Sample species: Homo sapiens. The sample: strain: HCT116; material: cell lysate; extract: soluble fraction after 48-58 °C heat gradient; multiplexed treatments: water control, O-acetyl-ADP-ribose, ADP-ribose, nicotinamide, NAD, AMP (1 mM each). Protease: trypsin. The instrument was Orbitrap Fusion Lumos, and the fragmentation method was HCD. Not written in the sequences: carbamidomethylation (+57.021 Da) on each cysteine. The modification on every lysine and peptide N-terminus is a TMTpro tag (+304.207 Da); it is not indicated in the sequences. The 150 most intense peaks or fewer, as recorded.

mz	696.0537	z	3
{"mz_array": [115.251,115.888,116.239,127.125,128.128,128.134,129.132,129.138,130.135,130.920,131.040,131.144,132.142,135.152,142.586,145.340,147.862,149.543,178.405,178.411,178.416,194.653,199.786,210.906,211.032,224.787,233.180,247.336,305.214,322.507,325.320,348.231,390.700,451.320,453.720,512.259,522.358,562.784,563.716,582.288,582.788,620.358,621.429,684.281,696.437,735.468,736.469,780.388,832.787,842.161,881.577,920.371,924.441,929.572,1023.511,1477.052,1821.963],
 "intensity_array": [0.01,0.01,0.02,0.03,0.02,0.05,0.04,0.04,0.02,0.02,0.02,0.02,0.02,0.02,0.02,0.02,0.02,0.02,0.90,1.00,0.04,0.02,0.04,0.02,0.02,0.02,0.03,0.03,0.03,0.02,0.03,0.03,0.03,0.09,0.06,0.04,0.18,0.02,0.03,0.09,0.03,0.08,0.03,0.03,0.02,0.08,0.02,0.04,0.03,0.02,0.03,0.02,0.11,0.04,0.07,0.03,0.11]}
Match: DTVCSGVTGAVNVAK
Est. probability: 99%
Modifications: only the fixed ones; Calculated monoisotopic mass: 2085.1385 Da; Error: +0.4 ppm; Species: Homo sapiens
Identified fragments: 522.358 -> y2+; 924.441 -> b6+; 451.320 -> y1+; 620.358 -> b3+; 735.468 -> y4+; 1023.511 -> b7+; 128.134 -> reporter; 780.388 -> b4+; 129.138 -> reporter; 129.132 -> reporter; 621.429 -> y3+; 127.125 -> reporter; 305.214 -> cleaved tag; 736.469 -> y4+ isotope; 128.128 -> reporter; 135.152 -> reporter; 132.142 -> reporter; 130.135 -> reporter; 131.144 -> reporter